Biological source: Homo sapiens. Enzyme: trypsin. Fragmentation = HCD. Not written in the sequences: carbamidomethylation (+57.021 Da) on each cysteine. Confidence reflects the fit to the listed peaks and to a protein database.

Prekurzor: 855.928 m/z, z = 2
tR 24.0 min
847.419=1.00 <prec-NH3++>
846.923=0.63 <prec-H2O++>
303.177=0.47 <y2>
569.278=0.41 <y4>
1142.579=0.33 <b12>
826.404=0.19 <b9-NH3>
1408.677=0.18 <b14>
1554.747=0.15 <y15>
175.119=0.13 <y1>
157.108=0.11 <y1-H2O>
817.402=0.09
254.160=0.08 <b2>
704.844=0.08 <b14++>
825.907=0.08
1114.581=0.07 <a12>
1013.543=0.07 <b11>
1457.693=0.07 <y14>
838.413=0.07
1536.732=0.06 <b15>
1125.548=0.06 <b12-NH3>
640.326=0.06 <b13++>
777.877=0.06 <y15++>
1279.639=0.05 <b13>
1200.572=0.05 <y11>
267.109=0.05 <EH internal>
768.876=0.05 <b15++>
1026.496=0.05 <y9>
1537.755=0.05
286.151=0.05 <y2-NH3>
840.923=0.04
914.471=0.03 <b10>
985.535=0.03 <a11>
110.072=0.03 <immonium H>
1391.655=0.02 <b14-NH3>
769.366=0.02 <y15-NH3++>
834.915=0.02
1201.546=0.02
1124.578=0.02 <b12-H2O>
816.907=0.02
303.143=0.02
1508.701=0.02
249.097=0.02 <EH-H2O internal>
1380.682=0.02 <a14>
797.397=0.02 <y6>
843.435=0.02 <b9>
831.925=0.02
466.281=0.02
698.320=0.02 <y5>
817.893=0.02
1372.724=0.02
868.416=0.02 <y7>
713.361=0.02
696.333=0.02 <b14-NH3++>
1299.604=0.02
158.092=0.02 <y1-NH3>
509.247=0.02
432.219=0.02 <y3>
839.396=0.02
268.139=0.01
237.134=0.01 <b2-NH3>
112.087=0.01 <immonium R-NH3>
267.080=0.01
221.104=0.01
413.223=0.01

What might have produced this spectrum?
1) RPASVSSSAAVEHEQR [almost certain, 99%]

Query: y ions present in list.
y1, y2, y3, y4, y5, y6, y7, y9, y11, y14 and y15.

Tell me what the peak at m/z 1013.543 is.
The peak at m/z 1013.543 is b11: the first 11 residues (RPASVSSSAAV), charge 1+.